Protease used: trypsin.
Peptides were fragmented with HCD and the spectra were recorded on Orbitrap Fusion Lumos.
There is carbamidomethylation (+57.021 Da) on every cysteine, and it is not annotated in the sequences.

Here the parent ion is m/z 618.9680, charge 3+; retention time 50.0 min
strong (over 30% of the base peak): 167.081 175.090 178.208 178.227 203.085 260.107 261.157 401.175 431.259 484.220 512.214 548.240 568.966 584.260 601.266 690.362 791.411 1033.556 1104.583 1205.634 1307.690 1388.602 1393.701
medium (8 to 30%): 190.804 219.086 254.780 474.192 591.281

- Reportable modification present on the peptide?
  Yes. Mods: a diglycine remnant of ubiquitin on K10.

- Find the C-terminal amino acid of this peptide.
  K = lysine.

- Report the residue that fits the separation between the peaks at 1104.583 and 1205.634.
  The spacing comes out at 101.051. That corresponds to threonine (T), residue mass 101.048.

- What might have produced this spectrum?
  MAGAMSTTAK[+114.0429]TMQAVNK
Probability: 99%

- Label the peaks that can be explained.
  175.090 (a2); 203.085 (b2); 260.107 (b3); 261.157 (y2); 431.259 (y4); 690.362 (y6); 791.411 (y7); 1033.556 (y8); 1104.583 (y9); 1205.634 (y10); 1393.701 (y12)